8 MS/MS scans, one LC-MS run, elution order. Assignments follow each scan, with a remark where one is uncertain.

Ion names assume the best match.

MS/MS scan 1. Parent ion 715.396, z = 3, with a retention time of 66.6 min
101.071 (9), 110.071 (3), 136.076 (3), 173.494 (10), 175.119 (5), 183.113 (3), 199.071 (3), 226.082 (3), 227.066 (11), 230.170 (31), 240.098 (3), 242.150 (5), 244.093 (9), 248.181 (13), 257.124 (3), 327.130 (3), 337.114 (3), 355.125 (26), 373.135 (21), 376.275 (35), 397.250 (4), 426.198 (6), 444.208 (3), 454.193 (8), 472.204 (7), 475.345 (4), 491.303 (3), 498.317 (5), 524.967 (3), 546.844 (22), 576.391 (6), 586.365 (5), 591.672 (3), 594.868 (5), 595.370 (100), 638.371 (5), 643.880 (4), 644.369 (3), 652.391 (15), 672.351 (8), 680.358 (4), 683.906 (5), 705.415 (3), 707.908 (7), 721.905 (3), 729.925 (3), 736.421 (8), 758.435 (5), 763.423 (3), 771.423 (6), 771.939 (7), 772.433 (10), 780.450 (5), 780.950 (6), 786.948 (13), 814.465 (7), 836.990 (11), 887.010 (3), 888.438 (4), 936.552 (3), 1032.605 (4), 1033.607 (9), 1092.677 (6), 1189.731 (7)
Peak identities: 595.370: y6++ | 376.275: y1 | 230.170: tag ion | 355.125: b3-H2O | 546.844: y5++ | 373.135: b3 | 652.391: y7++ | 836.990: y10++ | 227.066: b2-H2O | 244.093: DQ internal | 101.071: Q immonium | 454.193: b4-H2O | 1189.731: y6 | 814.465: PPK(+229.16)FD internal | 707.908: y8-NH3++ | 472.204: b4 | 771.939: y9-NH3++ | 1092.677: y5 | 780.950: y9++ M+1 | 638.371: y3 | 780.450: y9++ | 242.150: LQ internal | 586.365: y6-H2O++ | 498.317: y4++ | 643.880: y7-NH3++ | 444.208: a4 | 491.303: y2 | 257.124: QQ internal
Top hit: EDQVLQQNPPK(+229.16)FDK(+229.16)
Reliability: confident
Theoretical neutral mass: 2143.1679 Da; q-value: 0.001; Measured neutral mass: 2143.166 Da

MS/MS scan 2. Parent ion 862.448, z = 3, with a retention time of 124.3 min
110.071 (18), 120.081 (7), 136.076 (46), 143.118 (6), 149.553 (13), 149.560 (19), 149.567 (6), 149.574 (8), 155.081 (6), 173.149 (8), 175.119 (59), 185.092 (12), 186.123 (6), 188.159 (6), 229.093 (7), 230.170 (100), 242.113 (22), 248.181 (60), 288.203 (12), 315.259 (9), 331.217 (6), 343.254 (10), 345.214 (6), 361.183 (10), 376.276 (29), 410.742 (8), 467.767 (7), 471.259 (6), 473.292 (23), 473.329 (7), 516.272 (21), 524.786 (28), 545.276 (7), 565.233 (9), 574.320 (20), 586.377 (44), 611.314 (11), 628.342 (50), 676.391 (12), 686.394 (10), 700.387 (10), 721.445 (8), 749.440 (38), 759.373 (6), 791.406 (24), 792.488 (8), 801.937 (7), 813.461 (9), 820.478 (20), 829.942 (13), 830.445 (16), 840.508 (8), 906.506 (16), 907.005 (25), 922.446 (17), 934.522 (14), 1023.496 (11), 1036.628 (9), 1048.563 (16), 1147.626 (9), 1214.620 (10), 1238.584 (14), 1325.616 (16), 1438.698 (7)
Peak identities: 230.170: tag ion | 175.119: y1 | 628.342: y6 | 136.076: Y immonium | 586.377: b3 | 749.440: b4 | 524.786: b7++ | 791.406: y7 | 473.292: b2 | 516.272: b7-NH3++ | 574.320: b8++ | 820.478: b5 | 922.446: y8 | 1325.616: y13 | 1048.563: b7 | 1238.584: y12 | 934.522: b6 | 611.314: y6-NH3 | 1023.496: y9 | 361.183: y3 | 1147.626: b8 | 721.445: a4 | 792.488: a5 | 410.742: b5++ | 1438.698: y14 | 229.093: NN internal | 467.767: b6++ | 155.081: PG internal
Top hit: K(+229.16)DLYANNVLSGGTTMYPGIADR
Reliability: confident
Theoretical neutral mass: 2584.3158 Da; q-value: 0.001; Measured neutral mass: 2584.322 Da

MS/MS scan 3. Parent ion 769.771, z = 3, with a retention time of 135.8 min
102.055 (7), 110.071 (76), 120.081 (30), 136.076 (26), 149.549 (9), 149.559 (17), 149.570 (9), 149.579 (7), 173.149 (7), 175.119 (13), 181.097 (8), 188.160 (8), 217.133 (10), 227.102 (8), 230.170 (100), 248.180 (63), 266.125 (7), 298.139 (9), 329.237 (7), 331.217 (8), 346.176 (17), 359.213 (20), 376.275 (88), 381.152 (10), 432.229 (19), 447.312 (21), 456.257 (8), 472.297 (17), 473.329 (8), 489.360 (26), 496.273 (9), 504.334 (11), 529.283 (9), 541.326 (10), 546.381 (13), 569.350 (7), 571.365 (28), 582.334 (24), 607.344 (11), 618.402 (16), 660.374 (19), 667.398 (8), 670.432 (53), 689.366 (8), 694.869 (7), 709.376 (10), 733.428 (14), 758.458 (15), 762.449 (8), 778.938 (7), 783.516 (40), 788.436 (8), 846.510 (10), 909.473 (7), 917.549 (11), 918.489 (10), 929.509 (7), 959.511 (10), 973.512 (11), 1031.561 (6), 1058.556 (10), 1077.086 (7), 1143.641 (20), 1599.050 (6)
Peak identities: 230.170: tag ion | 376.275: y1 | 110.071: H immonium | 670.432: b4 | 783.516: b5 | 571.365: b3 | 489.360: y2 | 582.334: b8++ | 1143.641: y8 | 359.213: b1 | 472.297: b2 | 618.402: y3 | 733.428: y4 | 917.549: y6 | 846.510: y5 | 381.152: HQD internal | 298.139: PEA internal | 331.217: a1 | 227.102: PE internal | 266.125: HQ internal | 909.473: b14++ | 102.055: E immonium
Top hit: (+229.16)-EIVVIHQDPEALDEIK(+229.16) isolated at M+1
Reliability: confident
Theoretical neutral mass: 2305.2935 Da; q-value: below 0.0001; Measured neutral mass: 2306.291 Da (M+1 peak)

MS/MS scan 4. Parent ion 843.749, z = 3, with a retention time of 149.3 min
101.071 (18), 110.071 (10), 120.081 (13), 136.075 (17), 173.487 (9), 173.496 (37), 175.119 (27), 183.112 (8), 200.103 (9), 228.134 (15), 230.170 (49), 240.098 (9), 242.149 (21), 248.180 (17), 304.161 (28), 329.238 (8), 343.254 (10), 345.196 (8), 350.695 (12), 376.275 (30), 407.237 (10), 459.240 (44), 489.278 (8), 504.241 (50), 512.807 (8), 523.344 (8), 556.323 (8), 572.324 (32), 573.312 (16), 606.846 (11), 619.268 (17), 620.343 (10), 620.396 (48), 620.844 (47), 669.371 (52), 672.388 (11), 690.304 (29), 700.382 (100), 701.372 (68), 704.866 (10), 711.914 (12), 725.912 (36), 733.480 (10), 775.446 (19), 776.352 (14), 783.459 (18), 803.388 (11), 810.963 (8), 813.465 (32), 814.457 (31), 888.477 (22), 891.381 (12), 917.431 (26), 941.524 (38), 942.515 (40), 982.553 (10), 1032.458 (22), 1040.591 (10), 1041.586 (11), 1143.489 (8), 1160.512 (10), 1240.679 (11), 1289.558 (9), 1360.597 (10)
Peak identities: 700.382: b4 | 504.241: y4 | 230.170: tag ion | 459.240: b2 | 941.524: b6 | 572.324: b3 | 813.465: b5 | 690.304: y6 | 304.161: y2 | 175.119: y1 | 917.431: y8 | 1032.458: y9 | 101.071: Q immonium | 619.268: y5 | 672.388: a4 | 803.388: y7 | 1041.586: b7 M+1 | 1040.591: b7 | 1160.512: y10 | 1360.597: y12 | 1289.558: y11 | 1143.489: y10-NH3
Top hit: (+229.16)-NDLQLQVQAEQDNLADAEER isolated at M+1
Reliability: likely
Other candidates: (+229.16)-NDLQLQVQ(+0.98)AEQDNLADAEER - unlikely
Measured neutral mass: 2528.225 Da (M+1 peak)

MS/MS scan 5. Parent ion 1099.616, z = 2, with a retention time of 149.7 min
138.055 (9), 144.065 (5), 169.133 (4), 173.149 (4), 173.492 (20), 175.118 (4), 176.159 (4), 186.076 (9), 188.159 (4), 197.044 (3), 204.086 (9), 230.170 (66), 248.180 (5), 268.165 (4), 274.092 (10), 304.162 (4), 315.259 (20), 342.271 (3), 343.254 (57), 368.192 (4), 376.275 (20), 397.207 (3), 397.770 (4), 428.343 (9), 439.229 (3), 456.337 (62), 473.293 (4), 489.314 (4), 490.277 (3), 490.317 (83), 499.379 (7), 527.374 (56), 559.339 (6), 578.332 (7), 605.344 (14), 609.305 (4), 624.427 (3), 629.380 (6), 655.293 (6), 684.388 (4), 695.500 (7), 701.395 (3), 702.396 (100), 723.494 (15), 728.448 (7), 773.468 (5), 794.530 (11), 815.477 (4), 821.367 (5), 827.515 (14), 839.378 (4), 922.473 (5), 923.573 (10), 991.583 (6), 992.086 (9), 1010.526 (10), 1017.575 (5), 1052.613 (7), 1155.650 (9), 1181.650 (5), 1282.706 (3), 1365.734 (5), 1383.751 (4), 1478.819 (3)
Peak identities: 702.396: y4 | 490.317: y2 | 230.170: tag ion | 456.337: b2 | 343.254: b1 | 527.374: b3 | 376.275: y1 | 315.259: a1 | 723.494: b5 | 605.344: y3 | 794.530: b6 | 923.573: b7 | 428.343: a2 | 1052.613: b8 | 695.500: a5 | 499.379: a3 | 655.293: PVAEEE internal | 1365.734: b11-H2O | 1181.650: b9 | 1017.575: y7 | 684.388: y4-H2O | 268.165: APV internal | 1383.751: b11 | 815.477: y5 | 473.293: y2-NH3 | 1282.706: b10 | 624.427: b4 | 397.207: PVAE internal | 1478.819: b12-H2O
Top hit: (+229.16)-LIAPVAEEETTIPN(+0.98)NK(+229.16)
Reliability: confident
Theoretical neutral mass: 2197.2248 Da; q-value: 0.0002; Measured neutral mass: 2197.217 Da

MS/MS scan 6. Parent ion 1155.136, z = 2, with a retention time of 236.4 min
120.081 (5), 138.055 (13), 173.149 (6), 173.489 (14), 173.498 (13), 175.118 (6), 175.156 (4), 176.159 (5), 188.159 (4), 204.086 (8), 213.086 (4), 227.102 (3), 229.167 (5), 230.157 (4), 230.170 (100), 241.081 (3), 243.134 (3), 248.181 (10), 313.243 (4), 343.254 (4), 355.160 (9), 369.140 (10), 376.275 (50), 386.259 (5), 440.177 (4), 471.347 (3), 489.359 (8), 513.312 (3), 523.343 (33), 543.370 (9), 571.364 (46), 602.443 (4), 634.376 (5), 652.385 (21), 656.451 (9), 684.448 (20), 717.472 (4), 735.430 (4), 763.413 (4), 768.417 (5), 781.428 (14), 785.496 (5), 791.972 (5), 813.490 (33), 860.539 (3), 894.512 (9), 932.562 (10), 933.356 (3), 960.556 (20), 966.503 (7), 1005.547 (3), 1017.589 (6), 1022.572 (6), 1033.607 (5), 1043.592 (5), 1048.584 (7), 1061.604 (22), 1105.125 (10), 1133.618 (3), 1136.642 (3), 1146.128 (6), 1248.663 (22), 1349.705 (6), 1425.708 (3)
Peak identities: 230.170: tag ion | 376.275: y1 | 571.364: b2 | 523.343: y2 | 813.490: b4 | 1061.604: b6 | 1248.663: y8 | 652.385: y3 | 960.556: b5 | 684.448: b3 | 781.428: y4 | 932.562: a5 | 355.160: PEQ internal | 543.370: a2 | 656.451: a3 | 894.512: y5 | 1146.128: prec-H2O++ | 1349.705: y9 | 1022.572: y6 | 1033.607: a6 | 1043.592: b6-H2O | 785.496: a4 | 634.376: y3-H2O | 120.081: F immonium | 343.254: b1 | 763.413: y4-H2O | 243.134: IE internal | 227.102: PE internal | 1005.547: y6-NH3
Top hit: (+229.16)-IK(+100.02)IEFTPEQIEEFK(+229.16)
Reliability: probable
Theoretical neutral mass: 2308.2608 Da; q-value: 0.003; Measured neutral mass: 2308.257 Da

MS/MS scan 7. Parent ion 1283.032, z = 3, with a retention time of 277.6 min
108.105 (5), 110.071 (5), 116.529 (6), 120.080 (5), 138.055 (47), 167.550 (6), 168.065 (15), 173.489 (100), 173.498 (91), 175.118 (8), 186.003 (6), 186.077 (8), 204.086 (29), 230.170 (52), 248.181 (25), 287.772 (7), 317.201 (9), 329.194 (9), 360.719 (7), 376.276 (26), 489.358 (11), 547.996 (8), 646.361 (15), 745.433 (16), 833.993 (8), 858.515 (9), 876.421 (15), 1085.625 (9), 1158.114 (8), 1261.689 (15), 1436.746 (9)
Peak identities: 230.170: tag ion | 745.433: b5 | 646.361: b4 | 876.421: y8 | 858.515: b6 | 317.201: b1 | 1085.625: b8 | 329.194: y3 | 175.118: y1
Top hit: (+229.16)-SITDVINIGIGGSDLGPLM(+15.99)VTEALK(+229.16)PYSAEGPR isolated at M+2
Reliability: likely
Other candidates: (+229.16)-SITDVINIGIGGSDLGP(+15.99)LMVTEALK(+229.16)PYSAEGPR isolated at M+2 - unlikely
Measured neutral mass: 3846.074 Da (M+2 peak)

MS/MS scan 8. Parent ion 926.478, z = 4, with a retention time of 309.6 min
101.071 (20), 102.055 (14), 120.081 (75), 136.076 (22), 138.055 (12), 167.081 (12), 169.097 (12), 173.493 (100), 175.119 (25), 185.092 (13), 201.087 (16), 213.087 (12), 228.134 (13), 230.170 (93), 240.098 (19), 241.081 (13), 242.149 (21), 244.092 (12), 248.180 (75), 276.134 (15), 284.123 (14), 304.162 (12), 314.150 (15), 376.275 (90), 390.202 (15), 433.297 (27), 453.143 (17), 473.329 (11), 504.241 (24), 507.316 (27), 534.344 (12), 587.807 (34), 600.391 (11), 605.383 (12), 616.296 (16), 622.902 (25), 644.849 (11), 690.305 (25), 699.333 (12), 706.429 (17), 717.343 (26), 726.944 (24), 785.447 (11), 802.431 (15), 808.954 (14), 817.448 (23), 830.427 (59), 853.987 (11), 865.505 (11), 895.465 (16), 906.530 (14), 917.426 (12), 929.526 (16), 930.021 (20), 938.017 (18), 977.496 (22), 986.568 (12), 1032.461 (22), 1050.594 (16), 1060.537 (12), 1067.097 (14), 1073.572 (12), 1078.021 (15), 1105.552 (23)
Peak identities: 230.170: tag ion | 690.305: y6 | 175.119: y1 | 504.241: y4 | 817.448: b10++ | 1032.461: y9 | 101.071: Q immonium | 938.017: b12++ | 102.055: E immonium | 304.162: y2 | 917.426: y8
Top hit: (+229.16)-M(+15.99)VSLLQEK(+229.16)N(+0.98)DLQLQVQAEQDNLADAEER
Reliability: possible
Other candidates: (+229.16)-M(+15.99)VSLLQ(+0.98)EK(+229.16)NDLQLQVQAEQDNLADAEER - unlikely
Measured neutral mass: 3701.883 Da

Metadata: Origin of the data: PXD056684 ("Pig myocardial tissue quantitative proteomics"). The biological material was derived from Sus scrofa domesticus. Sample conditions: strain: Large White; material: myocardial tissue. The peptides come from proteins digested with trypsin. MS instrument: Orbitrap Fusion | fragmentation: HCD.